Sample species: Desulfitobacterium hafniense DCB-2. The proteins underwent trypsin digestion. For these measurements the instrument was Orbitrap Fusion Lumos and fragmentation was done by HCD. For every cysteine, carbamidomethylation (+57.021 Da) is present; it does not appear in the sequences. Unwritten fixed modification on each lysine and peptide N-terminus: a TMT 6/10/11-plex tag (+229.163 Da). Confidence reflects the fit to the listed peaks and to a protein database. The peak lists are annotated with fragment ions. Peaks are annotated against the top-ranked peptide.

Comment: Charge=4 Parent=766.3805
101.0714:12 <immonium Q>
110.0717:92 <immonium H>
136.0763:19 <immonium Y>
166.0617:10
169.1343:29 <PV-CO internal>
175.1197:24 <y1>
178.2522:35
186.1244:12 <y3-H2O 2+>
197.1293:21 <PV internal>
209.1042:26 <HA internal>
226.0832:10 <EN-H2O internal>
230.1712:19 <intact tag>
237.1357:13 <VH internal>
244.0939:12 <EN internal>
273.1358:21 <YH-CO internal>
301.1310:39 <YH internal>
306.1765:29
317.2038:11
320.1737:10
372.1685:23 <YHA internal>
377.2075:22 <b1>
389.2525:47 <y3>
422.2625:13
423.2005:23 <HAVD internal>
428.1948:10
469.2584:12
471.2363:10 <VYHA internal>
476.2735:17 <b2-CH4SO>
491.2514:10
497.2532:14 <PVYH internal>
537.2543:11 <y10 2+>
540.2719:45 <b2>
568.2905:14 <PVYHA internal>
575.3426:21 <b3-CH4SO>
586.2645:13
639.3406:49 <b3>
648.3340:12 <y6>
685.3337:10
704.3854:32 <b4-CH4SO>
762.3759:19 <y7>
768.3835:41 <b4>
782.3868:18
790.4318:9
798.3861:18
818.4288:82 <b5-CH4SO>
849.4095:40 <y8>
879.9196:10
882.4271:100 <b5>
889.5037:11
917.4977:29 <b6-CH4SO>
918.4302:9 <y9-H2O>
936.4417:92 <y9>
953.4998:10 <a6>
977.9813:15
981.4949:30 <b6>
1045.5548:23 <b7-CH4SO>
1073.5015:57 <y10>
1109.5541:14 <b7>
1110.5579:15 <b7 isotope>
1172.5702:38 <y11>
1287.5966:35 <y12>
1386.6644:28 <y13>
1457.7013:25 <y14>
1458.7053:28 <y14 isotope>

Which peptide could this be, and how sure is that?
M[+15.9949]YVENVQPVYHAVDVHSSNGSDLTR
Est. probability: 0.99